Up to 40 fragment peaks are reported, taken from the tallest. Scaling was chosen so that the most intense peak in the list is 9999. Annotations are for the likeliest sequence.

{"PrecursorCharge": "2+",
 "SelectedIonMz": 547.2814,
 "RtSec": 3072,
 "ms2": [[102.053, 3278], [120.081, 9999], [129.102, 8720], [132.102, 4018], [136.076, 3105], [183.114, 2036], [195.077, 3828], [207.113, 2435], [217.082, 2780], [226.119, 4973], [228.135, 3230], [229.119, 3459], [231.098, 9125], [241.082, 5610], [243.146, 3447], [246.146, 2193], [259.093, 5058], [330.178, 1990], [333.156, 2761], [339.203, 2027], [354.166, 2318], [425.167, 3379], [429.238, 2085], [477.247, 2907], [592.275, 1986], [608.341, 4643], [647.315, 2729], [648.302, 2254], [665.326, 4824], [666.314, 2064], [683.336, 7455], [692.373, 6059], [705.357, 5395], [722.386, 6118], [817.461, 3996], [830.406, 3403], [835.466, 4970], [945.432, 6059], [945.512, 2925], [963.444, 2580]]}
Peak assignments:
132.102	y1
246.146	y2
608.341	y5
722.386	y6
835.466	y7
259.093	b2
228.135	y2-H2O
229.119	y2-NH3
705.357	y6-NH3
817.461	y7-H2O
241.082	b2-H2O
354.166	b3-H2O
683.336	b6-H2O
830.406	b7-H2O
945.432	b8-NH3
231.098	a2
243.146	internal-NK
330.178	internal-NKS
477.247	internal-NKSF
120.081	F immonium
Top hit: EELNKSFNL
Match confidence: 0.99
Mods: none; Molecular formula: C48H76N12O17; Monoisotopic mass: 1092.5451 Da; From protein: Vacuolar protein sorting-associated protein 8 homolog (VPS8, Q8N3P4); Protein's organism: Homo sapiens

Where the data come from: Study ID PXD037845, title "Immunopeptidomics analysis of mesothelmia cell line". Organism: Homo sapiens. No protease step here; the peptides were measured undigested. The instrument was Orbitrap Fusion.